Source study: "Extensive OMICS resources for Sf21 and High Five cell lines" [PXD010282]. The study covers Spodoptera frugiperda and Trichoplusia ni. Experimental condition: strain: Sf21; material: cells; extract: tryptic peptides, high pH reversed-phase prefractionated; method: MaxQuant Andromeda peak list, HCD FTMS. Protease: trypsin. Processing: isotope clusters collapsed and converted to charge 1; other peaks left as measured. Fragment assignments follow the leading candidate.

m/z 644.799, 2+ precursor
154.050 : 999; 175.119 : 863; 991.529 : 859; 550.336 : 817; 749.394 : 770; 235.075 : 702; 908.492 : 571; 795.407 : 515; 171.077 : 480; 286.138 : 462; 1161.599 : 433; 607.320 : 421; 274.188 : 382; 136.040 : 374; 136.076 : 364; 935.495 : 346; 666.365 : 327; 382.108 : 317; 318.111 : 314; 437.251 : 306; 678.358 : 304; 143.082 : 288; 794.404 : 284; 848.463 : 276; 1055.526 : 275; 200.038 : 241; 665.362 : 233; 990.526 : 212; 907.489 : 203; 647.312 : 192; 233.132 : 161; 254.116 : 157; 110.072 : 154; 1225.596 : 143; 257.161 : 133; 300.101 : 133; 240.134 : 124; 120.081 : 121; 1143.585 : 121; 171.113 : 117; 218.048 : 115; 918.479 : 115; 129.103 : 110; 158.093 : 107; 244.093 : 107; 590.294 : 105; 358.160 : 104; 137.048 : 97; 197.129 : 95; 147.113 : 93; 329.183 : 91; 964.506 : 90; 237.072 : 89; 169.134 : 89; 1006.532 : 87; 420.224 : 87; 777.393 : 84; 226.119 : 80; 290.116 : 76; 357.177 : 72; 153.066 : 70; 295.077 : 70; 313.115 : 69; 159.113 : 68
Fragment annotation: y1 +R (175.119); y2 +V (274.188); y3 +Y (437.251); y4 +L (550.336); y5 +D (665.362); y6 +E (794.404); y7 +L (907.489); b2 +SM[Oxidation] (235.075); b3 +M[Oxidation] (382.108); y1-NH3 (158.093); y2-NH3 (257.161); y3-NH3 (420.224); y8-CH4SO (990.526); b2-CH4SO (171.077); b3-CH4SO (318.111); internal LED (358.160); immonium Y (136.076)
Top hit: SM[Oxidation]M[Oxidation]LEDLYVR
Confidence in the match: very high
Modified residues: oxidation on M2 and oxidation on M3
Chemical formula: C54H89N13O19S2
Monoisotopic mass: 1287.5839 Da
Share of listed intensity explained: 35%
Cleavages seen: 8 of 9
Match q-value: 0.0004
From protein: SFRICE_002781 (LOC118262911, A0A2H1WBC0)
Species: Spodoptera frugiperda
Precursor neutral mass: 1287.583 Da
Residues whose order the peaks leave open: S1-M2